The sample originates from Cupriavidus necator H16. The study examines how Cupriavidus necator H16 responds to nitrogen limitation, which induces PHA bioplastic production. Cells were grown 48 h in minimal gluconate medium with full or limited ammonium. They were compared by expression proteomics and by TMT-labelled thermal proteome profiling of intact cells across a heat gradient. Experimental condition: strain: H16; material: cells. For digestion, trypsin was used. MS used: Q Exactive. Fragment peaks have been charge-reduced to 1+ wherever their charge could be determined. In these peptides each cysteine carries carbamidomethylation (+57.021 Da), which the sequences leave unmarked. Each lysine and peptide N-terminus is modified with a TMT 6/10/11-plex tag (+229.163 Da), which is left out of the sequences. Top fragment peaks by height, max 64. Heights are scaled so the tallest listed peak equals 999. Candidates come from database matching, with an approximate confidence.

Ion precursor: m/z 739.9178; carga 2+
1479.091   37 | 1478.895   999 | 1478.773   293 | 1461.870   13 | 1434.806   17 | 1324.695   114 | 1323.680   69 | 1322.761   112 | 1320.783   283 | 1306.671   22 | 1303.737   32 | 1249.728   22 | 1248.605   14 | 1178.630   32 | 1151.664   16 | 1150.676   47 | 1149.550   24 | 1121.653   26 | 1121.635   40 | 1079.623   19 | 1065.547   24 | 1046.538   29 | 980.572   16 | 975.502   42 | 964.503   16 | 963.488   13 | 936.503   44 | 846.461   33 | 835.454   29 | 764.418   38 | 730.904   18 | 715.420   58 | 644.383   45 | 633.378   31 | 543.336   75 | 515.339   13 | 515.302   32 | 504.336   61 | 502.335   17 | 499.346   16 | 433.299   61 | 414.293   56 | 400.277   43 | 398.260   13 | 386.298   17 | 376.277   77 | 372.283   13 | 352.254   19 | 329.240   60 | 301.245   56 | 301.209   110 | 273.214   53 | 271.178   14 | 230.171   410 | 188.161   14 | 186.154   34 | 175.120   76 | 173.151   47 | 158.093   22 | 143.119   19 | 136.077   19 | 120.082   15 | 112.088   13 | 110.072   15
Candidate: ALETAMEAGK
Conf.: 99%
Chemical formula: C58[13C]8H113N13[15N]2O20S
Monoisotopic mass: 1477.8216 Da
Explained intensity: 32%
Protein match: Lon protease (lon, Q0KBK2)
Position in protein: 43-52
Precursor neutral mass: 1477.821 Da
Annotated peaks:
- intact tag, 230.171
- b1, 301.209
- y1, 376.277
- b3, 543.336
- y3, 504.336
- y2, 433.299
- b5, 715.420
- b2, 414.293
- a1, 273.214
- b4, 644.383
- y7, 936.503
- b7, 975.502
- y5, 764.418
- b6, 846.461
- y9, 1178.630
- y4, 633.378
- y6, 835.454
- b8, 1046.538
- y8, 1065.547
- a2, 386.298
- a3, 515.339